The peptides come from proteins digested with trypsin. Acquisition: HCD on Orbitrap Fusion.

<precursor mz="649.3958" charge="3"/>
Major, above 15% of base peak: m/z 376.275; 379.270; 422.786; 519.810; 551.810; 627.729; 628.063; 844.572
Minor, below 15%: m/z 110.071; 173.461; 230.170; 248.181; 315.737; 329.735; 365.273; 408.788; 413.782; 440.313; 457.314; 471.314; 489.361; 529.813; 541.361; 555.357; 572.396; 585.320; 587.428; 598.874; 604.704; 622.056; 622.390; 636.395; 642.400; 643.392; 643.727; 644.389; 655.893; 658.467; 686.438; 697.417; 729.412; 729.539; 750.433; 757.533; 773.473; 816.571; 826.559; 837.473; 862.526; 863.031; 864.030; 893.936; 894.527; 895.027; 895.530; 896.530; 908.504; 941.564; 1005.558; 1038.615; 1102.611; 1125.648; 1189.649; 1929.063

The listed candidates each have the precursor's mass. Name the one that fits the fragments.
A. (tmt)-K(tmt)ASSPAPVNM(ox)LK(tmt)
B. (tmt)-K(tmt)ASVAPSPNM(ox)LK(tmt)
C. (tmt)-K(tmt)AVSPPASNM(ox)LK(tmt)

The answer is C. Ion types: b and y; matched: 10 for A, 14 for B and 22 for C.

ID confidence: 99%
Fragment matches: intact tag (230.170), b2++ (329.735), y1+ (376.275), b3++ (379.270), b4-H2O++ (413.782), b4++ (422.786), b5++ (471.314), y2+ (489.361), y8-CH4SO++ (519.810), y8++ (551.810), b7++ (555.357), y3-CH4SO+ (572.396), b1+ (587.428), b8++ (598.874), p-CH4SO+++ (628.063), y3+ (636.395), p-H2O+++ (643.392), p-H2O+++ isotope (643.727), b9++ (655.893), b2+ (658.467), y4-CH4SO+ (686.438), b10++ (729.412), a3+ (729.539), y4+ (750.433), b3+ (757.533), y5-CH4SO+ (773.473), a4+ (816.571), b4-H2O+ (826.559), y5+ (837.473), b4+ (844.572), y6+ (908.504), y7-CH4SO+ (941.564), y7+ (1005.558), y8-CH4SO+ (1038.615), y8+ (1102.611), y9-CH4SO+ (1125.648), y9+ (1189.649)